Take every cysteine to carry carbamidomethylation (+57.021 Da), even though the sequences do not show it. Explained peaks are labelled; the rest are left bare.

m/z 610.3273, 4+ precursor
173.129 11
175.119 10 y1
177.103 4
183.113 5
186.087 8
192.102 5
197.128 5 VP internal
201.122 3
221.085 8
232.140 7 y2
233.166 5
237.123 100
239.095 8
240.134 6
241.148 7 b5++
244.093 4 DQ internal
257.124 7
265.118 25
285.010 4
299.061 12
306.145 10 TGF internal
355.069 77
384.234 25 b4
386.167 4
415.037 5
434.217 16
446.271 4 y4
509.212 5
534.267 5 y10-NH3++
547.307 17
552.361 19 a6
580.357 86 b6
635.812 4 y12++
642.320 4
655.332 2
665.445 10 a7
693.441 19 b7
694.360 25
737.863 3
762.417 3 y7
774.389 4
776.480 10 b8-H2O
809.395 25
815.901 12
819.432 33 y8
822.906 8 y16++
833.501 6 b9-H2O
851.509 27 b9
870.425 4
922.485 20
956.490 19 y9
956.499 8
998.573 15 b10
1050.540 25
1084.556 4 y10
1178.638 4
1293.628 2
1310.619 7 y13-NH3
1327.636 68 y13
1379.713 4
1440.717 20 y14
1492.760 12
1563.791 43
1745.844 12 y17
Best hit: RGAVPVITGFIGADQHGNTTTIGR
Confidence: 99%
PTMs: none
Chemical formula: C105H172N34O33
Precursor error: -1.0 ppm
Explained intensity: 46%
Bonds covered: 16 of 23
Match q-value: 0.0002
Residues the ladder does not order: R1-V4, A13-D14, N18-T20, T21-I22

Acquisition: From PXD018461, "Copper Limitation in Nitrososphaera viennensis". This one is from Nitrososphaera viennensis EN76. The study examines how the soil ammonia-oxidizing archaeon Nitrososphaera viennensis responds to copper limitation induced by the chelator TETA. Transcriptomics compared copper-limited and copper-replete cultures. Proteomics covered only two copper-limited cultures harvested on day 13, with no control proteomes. Sample conditions: strain: EN76; material: cells; treatment: copper limitation (TETA chelator); time: 13 days; extract: TRIzol protein extract. The digesting enzyme was trypsin. Acquisition instrument: Q Exactive Plus. Peaks come from MaxQuant's processed lists, in which most multiply charged fragments are given as 1+.